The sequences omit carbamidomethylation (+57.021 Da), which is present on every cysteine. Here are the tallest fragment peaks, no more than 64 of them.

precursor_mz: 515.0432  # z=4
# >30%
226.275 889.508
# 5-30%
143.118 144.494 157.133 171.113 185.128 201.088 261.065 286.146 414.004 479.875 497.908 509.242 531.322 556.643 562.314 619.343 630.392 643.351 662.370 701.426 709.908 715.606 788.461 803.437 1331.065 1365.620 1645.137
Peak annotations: internal AV-CO = 143.118 | a2+ = 157.133 | internal AV = 171.113 | b2+ = 185.128 | internal AE = 201.088 | y5+ = 531.322 | y11++ = 562.314 | y6+ = 630.392 | y13++ = 662.370 | y7+ = 701.426 | y14-H2O++ = 709.908 | y8+ = 788.461 | y9+ = 889.508
First choice: LAVAEHLVTPHTSAVGVSLR
Certainty: probable
Modified residues: none
Chemical formula: C91H153N27O27
Calculated monoisotopic mass: 2056.1429 Da
Precursor mass error: +0.4 ppm
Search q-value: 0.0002
Observed mass: 2056.144 Da
Order not shown by the fragments: L1-A2, V3-L7, V8-T9, P10-H11, G16-R20

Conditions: Species listed for the study: Synechocystis sp. PCC 6803 and Chlamydomonas reinhardtii. Sample details: extract: co-immunoprecipitation eluate, in-gel trypsin digest. Proteins were proteolysed with trypsin. The spectra were recorded with HCD fragmentation.